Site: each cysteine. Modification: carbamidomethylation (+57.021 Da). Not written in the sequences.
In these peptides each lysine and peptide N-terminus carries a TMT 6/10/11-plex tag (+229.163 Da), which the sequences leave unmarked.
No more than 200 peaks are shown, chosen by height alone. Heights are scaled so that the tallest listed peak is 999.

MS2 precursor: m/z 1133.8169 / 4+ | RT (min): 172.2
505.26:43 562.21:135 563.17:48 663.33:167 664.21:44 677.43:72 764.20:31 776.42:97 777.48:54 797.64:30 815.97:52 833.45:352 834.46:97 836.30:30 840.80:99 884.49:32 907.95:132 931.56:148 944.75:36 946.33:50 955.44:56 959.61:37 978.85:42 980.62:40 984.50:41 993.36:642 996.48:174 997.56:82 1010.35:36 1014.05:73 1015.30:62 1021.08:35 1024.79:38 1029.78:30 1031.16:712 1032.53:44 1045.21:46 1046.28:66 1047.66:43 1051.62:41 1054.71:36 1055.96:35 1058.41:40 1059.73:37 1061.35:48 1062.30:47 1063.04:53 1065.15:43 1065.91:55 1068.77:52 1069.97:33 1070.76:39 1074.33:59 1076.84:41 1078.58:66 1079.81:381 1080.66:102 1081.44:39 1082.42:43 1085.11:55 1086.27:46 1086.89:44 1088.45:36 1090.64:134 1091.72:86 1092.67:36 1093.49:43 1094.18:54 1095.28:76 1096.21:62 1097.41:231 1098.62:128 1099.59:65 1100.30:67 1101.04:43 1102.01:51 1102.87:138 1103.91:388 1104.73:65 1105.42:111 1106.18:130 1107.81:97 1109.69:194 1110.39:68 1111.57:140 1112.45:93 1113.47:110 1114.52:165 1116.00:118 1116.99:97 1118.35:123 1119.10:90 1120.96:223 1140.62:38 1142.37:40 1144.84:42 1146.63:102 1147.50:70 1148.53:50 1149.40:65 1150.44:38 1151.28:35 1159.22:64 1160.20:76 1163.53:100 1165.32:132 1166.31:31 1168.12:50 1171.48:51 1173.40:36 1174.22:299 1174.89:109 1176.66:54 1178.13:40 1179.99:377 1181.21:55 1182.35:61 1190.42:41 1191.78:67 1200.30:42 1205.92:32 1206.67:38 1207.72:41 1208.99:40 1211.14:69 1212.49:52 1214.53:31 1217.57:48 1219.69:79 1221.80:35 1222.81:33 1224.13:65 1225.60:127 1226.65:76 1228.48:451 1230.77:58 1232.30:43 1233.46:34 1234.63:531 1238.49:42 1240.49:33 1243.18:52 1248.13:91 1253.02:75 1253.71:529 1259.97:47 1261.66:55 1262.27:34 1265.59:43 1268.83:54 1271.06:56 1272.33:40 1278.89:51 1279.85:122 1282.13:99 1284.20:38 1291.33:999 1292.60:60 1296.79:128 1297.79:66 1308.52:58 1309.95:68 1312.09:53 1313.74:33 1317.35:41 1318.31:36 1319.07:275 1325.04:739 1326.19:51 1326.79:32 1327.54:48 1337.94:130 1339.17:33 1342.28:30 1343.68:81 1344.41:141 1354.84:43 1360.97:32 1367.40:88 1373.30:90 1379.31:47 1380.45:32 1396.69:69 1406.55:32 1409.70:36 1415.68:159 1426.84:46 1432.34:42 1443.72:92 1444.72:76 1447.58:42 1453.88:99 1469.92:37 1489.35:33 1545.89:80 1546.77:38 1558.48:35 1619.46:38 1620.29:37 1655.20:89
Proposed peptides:
- RCPHPLTFDVNNPLHLDYVMAAANLFAQTYGLTGSQDR (high)
Formula: C198[13C]4H308N55[15N]O59S2
Error: +0.4 ppm
Bond coverage: 9 of 37
Protein: Ubiquitin-like modifier-activating enzyme 1 (UBA1, P22314)
Protein positions: 747-784
Measured neutral mass: 4531.238 Da
Residues whose order the peaks leave open: R1-L25, Q28-T29, S35-R38
Ion assignments: 505.26 is y4, 562.21 is y5, 663.33 is y6, 776.42 is y7, 833.45 is y8, 996.48 is y9, 1225.60 is y11, 1443.72 is y13, 1079.81 is b26³⁺, 1179.99 is b29³⁺, 1343.68 is b34³⁺, 563.17 is y5 M+1, 664.21 is y6 M+1, 777.48 is y7 M+1, 834.46 is y8 M+1, 997.56 is y9 M+1, 1226.65 is y11 M+1, 1444.72 is y13 M+1

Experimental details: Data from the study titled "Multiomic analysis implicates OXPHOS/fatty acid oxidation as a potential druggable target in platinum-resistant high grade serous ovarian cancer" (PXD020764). The material is from Homo sapiens. Experimental condition: material: cells; health: high grade serous ovarian cancer; extract: acetyl-lysine peptide enrichment (acetylome); multiplexed conditions: cell line pairs (platinum-sensitive and resistant), carboplatin 8 h, 24 h or vehicle, plus bridge channel. Protein digestion was performed with trypsin. The mass spectrometer used was Orbitrap Fusion, with CID as the fragmentation method. Fragment masses are of low resolution, good to about 0.5 m/z.